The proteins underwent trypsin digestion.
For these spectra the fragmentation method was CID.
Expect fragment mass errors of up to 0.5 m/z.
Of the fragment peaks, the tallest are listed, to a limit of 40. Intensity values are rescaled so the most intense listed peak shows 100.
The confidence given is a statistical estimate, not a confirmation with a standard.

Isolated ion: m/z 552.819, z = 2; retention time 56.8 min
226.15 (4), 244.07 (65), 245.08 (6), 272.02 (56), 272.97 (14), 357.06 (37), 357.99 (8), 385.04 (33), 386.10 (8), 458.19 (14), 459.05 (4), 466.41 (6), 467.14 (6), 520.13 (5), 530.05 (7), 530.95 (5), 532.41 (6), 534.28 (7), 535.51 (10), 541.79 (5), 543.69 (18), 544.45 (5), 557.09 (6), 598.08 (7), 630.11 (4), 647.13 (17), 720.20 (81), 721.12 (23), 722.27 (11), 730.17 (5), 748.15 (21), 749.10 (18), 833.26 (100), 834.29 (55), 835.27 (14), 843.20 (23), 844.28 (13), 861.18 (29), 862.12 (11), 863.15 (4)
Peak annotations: 244.07 = y2 | 357.06 = y3 | 458.19 = y4 | 557.09 = y5 | 720.20 = y6 | 833.26 = y7 | 272.02 = b3 | 385.04 = b4 | 647.13 = b6 | 748.15 = b7 | 861.18 = b8 | 530.05 = b5-H2O | 730.17 = b7-H2O | 843.20 = b8-H2O | 520.13 = a5 | 543.69 = precursor-H2O²⁺ | 357.99 = y3 M+1 | 386.10 = b4 M+1 | 459.05 = y4 M+1 | 721.12 = y6 M+1 | 834.29 = y7 M+1 | 844.28 = b8-H2O M+1 | 862.12 = b8 M+1
Assignment: DGVLYVTIPK
Chance of being right: 0.99
Alternative assignments: none
Modified residues: none | Molecular formula: C52H85N11O15 | Share of listed intensity explained: 83% | Bond coverage: 6 of 9 | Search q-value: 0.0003